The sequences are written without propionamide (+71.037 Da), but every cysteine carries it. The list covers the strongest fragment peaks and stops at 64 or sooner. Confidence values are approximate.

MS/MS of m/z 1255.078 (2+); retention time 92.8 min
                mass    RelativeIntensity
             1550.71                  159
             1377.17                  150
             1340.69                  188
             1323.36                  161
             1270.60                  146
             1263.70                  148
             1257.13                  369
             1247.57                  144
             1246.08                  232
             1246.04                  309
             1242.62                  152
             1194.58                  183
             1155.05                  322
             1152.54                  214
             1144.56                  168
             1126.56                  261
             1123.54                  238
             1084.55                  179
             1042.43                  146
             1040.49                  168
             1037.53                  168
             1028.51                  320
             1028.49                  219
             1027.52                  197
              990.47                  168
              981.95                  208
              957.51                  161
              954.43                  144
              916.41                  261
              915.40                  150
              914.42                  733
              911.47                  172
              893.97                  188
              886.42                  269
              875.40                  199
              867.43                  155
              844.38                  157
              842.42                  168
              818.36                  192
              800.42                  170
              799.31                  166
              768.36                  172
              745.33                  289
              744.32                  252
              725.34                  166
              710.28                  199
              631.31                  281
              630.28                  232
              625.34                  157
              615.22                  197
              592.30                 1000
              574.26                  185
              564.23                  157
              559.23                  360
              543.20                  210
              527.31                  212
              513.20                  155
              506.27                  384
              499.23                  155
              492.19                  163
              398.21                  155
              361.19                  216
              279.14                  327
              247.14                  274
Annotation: -
Plausible peptides: none found
Observed mass: 2508.141 Da

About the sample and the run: The biological source of the sample is Homo sapiens. The proteins underwent trypsin digestion. The instrument used was timsTOF Pro.